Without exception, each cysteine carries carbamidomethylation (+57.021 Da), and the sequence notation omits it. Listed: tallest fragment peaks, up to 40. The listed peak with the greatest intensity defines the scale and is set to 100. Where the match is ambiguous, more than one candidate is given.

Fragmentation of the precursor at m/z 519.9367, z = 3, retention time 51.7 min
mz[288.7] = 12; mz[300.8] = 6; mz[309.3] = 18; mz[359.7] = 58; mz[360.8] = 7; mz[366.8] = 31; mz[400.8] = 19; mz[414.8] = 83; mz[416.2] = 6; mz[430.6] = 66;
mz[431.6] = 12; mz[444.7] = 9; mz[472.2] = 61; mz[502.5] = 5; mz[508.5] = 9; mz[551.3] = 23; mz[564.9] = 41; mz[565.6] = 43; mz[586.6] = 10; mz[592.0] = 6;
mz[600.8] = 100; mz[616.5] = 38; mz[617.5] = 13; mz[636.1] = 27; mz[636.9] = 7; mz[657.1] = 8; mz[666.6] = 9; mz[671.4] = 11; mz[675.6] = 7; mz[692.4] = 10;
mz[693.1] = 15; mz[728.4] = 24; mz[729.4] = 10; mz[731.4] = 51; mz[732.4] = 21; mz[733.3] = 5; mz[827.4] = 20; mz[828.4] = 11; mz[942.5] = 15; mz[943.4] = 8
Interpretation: AHPFFAGVDWAALR (99%)
Modifications: none
Bond coverage: 9 of 13
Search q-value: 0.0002
Protein match: non-specific serine/threonine protein kinase (CHLRE_11g467568v5, A0A2K3D7A2)
Location: 372-385
Precursor neutral mass: 1556.788 Da
Residues the ladder does not order: A1-H2, P3-F5
Peak labels: y4 430.6, y5 616.5, y6 731.4, y7^2 416.2, y12^2 675.6, b5^2 300.8, b6 671.4, b7 728.4, b8 827.4, b9 942.5, b9^2 472.2, b10^2 564.9, b12^2 636.1, b13^2 692.4, y12-H2O^2 666.6, y4 isotope 431.6, y5 isotope 617.5, b7 isotope 729.4, y6 isotope 732.4, b8 isotope 828.4, b9 isotope 943.4

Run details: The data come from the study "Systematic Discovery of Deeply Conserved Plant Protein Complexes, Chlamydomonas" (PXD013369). Sample: Chlamydomonas reinhardtii. The sample: run type: fraction series; material: whole cells; fraction: 50. The peptides result from digestion with trypsin. Precursors were fragmented using CID. The fragment scans are low resolution (about ±0.5 m/z).